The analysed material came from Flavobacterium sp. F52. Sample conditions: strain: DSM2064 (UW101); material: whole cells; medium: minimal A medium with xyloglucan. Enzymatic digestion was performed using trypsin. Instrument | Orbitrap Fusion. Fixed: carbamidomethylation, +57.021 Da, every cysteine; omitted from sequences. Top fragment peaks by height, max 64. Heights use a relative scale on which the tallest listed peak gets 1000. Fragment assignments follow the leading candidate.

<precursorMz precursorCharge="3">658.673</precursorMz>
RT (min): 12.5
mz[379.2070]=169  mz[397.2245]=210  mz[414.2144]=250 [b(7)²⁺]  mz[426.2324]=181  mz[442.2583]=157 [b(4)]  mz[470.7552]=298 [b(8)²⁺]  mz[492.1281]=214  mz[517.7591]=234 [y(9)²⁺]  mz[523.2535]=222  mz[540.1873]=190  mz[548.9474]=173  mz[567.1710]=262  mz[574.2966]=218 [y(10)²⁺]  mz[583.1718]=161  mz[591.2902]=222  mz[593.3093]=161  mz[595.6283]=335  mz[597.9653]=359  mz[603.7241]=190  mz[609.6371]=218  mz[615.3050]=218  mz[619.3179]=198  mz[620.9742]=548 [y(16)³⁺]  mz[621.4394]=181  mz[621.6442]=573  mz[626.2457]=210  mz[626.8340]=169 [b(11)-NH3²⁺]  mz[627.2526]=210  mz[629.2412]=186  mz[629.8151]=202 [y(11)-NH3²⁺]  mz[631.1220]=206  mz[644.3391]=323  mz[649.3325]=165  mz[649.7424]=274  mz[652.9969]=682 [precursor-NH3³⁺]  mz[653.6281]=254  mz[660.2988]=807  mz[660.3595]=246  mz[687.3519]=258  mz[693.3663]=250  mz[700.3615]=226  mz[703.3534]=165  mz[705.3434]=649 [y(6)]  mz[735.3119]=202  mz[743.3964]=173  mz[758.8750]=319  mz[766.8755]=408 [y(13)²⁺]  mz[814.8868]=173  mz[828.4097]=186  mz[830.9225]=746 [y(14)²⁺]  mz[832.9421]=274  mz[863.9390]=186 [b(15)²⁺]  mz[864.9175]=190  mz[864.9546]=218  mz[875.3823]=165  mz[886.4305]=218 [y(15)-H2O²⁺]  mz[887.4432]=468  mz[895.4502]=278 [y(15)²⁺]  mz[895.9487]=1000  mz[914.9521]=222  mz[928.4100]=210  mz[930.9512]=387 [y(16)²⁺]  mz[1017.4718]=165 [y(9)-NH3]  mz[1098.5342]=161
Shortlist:
- LAEKQEQLSNKDVENTK (confidence 99%)
Mods: none | Elemental formula: C82H140N24O32 | Share of listed intensity explained: 32% | Precursor neutral mass: 1972.997 Da | Residues the ladder does not order: Q5-Q7, S9-K11, D12-N15, T16-K17